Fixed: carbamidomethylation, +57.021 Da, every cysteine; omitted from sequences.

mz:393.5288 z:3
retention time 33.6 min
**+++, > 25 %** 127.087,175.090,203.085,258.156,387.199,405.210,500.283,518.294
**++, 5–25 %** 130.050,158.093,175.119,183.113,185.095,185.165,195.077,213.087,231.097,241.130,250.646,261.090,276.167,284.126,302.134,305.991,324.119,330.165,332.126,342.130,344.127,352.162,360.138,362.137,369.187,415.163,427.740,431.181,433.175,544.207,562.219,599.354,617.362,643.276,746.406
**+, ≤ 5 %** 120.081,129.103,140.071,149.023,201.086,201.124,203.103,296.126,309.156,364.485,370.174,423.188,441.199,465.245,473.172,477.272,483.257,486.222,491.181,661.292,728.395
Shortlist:
1. AMETEVLETR, 0.99
Modified residues: none | Monoisotopic mass: 1177.5649 Da | Precursor error: -0.3 ppm | Intensity explained: 78% | Protein: Cleavage stimulation factor subunit 2 tau variant (CSTF2T, Q9H0L4) | Taxon: Homo sapiens
Matched peaks: y1-NH3 158.093 | a2 175.090 | y1 175.119 | b2 203.085 | internal ET-CO 203.103 | internal ET-H2O 213.087 | internal ET 231.097 | y4-H2O++ 250.646 | y2-H2O 258.156 | internal ME 261.090 | y2 276.167 | internal TEV 330.165 | b3 332.126 | internal ETE-H2O 342.130 | internal MET-H2O 344.127 | internal ETE 360.138 | internal MET 362.137 | y3-H2O 387.199 | y3 405.210 | b4-H2O 415.163 | b4 433.175 | internal METE 491.181 | y4-H2O 500.283 | y4 518.294 | b5-H2O 544.207 | b5 562.219 | y5-H2O 599.354 | y5 617.362 | b6-H2O 643.276 | b6 661.292 | y6-H2O 728.395 | y6 746.406

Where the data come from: Material from Homo sapiens was analysed. Proteins were proteolysed with trypsin. Fragmentation: HCD.